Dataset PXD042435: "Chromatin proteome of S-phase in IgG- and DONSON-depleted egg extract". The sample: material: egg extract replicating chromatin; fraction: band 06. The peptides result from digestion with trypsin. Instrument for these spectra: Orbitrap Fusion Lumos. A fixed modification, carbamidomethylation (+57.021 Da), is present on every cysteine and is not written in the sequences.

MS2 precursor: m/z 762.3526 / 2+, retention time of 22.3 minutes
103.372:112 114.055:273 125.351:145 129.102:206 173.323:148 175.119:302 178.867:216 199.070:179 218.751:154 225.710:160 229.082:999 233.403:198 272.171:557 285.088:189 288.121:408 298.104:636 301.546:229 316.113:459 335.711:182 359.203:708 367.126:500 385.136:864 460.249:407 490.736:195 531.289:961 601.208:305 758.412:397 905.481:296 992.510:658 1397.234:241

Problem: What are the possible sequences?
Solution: {"[+42.0106]-ADSSESFNIATSPR": "near certain, 99%"}

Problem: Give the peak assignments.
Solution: 114.06 (b1); 175.12 (y1); 229.08 (b2); 272.17 (y2); 288.12 (a3); 298.10 (b3-H2O); 316.11 (b3); 359.20 (y3); 385.14 (b4-H2O); 460.25 (y4); 531.29 (y5); 601.21 (b6-H2O); 758.41 (y7); 905.48 (y8); 992.51 (y9)